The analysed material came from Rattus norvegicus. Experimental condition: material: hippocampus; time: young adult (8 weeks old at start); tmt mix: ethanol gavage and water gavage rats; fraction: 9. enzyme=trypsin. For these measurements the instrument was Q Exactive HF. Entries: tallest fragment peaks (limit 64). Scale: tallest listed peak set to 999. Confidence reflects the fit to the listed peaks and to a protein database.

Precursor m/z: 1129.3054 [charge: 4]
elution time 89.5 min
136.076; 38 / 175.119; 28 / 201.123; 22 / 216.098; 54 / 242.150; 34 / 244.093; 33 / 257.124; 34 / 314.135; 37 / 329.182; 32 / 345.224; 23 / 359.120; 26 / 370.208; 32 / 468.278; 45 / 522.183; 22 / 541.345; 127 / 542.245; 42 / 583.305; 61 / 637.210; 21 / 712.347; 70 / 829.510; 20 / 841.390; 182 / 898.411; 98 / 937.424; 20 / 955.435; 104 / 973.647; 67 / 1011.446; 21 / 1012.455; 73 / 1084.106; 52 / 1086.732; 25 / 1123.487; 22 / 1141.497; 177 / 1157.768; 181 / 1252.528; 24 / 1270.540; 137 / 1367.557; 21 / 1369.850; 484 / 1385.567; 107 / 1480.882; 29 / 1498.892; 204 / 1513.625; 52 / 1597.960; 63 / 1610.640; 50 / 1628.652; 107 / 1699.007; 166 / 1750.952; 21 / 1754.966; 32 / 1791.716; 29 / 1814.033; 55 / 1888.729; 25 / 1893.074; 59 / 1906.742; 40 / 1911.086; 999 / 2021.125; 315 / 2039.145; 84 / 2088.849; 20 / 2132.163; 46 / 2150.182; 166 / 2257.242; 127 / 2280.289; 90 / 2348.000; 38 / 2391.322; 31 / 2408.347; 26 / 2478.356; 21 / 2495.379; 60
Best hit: [+304.2071]-YDEEGGGEEDQDYDLSQLQQPDTVEPDAIK[+304.2071]PVGIR
Confidence: 99%
Mods: a TMTpro tag on the N-terminus and a TMTpro tag on K30
Molecular formula: C182[13C]14H303N45[15N]4O72
Theoretical neutral mass: 4513.1906 Da
Matched intensity: 95%
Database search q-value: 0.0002
Protein match: Cadherin-2 (Cdh2, Q9Z1Y3)
Taxon: Rattus norvegicus
Observed mass: 4513.192 Da
Residues the ladder does not order: P26-D27, P31-V32, G33-I34
Fragment assignments:
y1 175.119
y3 345.224
y5 541.345
y6 973.647
y7 1086.732
y8 1157.768
y10 1369.850
y11 1498.892
y12 1597.960
y13 1699.007
y14 1814.033
y15 1911.086
y16 2039.145
y17++ 1084.106
y18 2280.289
y19 2408.347
y20 2495.379
b1 468.278
b2 583.305
b3 712.347
b4 841.390
b5 898.411
b6 955.435
b7 1012.455
b8 1141.497
b9 1270.540
b10 1385.567
b11 1513.625
b12 1628.652
b13 1791.716
b14 1906.742
b18 2348.000
y11-H2O 1480.882
y15-H2O 1893.074
y16-H2O 2021.125
y17-NH3 2150.182
y19-NH3 2391.322
y20-NH3 2478.356
b6-H2O 937.424
b8-H2O 1123.487
b9-H2O 1252.528
b10-H2O 1367.557
b12-H2O 1610.640
b14-H2O 1888.729
b16-H2O 2088.849
internal LS 201.123
internal SQ 216.098
internal QL 242.150
internal DQ 244.093
internal QQ 257.124
internal PDT 314.135
internal LSQ 329.182
internal DQD 359.120
internal QLQ 370.208
internal DQDY 522.183
internal PDTVE 542.245
internal PDAIK[+304.2071] 829.510
Y immonium 136.076